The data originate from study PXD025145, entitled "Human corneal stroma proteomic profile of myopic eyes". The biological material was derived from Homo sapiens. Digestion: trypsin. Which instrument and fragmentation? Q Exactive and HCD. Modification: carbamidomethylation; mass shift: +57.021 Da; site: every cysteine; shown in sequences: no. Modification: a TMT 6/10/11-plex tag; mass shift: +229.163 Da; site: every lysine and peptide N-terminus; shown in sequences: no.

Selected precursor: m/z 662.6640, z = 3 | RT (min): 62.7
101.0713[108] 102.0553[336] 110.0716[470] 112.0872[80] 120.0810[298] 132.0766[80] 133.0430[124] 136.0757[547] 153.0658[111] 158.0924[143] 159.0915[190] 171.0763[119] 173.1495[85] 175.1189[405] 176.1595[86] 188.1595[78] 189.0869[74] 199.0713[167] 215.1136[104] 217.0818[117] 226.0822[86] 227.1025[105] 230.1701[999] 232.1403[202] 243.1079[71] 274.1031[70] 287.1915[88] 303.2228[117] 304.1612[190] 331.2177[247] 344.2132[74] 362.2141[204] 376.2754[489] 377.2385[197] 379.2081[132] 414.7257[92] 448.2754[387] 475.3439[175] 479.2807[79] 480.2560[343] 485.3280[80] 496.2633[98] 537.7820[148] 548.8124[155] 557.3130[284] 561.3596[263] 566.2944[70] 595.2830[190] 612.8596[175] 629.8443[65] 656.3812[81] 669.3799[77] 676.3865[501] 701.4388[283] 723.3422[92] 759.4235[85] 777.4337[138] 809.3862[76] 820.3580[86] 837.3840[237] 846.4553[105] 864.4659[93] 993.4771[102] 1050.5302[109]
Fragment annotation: 175.12 y1 +R | 232.14 y2 +G | 379.21 y3 +F | 480.26 y4 +T | 595.28 y5 +D | 723.34 y6 +Q | 837.38 y7 +N | 993.48 y9 +GV | 377.24 b1 +F | 448.28 b2 +A | 561.36 b3 +L | 676.39 b4 +D | 777.43 b5 +T | 864.47 b6 +S | 1050.53 b8 +EG | 158.09 y1-NH3 | 215.11 y2-NH3 | 820.36 y7-NH3 | 759.42 b5-H2O | 846.46 b6-H2O | 274.10 int. SEG | 101.07 Imm-Q | 102.06 Imm-E | 112.09 Imm-R-NH3 | 120.08 Imm-F | 230.17 tag ion
Candidate sequences:
1. FALDTSEGVNQDTFGR | secure, 99%
Formula: C83[13C]4H133N22[15N]O30
Error: +0.4 ppm
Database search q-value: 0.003
Source protein: Collagen alpha-3(VI) chain (COL6A3, P12111)
Neutral mass: 1984.970 Da